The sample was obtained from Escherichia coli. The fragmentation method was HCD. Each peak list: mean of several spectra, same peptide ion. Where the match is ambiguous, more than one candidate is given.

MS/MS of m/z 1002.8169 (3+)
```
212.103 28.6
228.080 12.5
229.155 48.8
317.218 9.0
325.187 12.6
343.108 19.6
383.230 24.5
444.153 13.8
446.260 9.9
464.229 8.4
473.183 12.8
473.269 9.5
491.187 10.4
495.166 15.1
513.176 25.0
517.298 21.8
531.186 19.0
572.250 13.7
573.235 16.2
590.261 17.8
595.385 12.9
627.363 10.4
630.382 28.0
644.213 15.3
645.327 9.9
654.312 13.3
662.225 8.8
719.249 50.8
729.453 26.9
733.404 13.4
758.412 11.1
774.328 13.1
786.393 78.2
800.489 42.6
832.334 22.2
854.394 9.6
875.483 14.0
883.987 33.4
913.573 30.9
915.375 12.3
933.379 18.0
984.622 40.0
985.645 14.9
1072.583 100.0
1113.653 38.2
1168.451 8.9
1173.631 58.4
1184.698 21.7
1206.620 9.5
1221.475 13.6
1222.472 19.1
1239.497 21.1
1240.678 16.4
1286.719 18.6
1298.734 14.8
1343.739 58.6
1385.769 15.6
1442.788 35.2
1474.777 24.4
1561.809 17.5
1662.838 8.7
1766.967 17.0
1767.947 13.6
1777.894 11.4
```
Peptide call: [Carboxymethyl]-M[Oxidation]NTAVGDEGGYAPNLGSNAEALAVIAEAVK - probable, 90%
PTMs: carboxymethylation on the N-terminus and oxidation on M1; Elemental formula: C127H204N34O48S; Matched intensity: 32%; Backbone bonds with an ion: 13 of 29
Identified fragments:
* 229.16 = y2-NH3
* 317.22 = y3
* 325.19 = internal PNL
* 446.26 = y4
* 517.30 = y5
* 573.24 = b5-H2O
* 630.38 = y6
* 729.45 = y7
* 800.49 = y8
* 883.99 = y18^2
* 913.57 = y9
* 1113.65 = y11
* 1184.70 = y12
* 1222.47 = b12-H2O
* 1298.73 = y13
* 1385.77 = y14
* 1442.79 = y15
* 1766.97 = y18
* 1767.95 = y18 M+1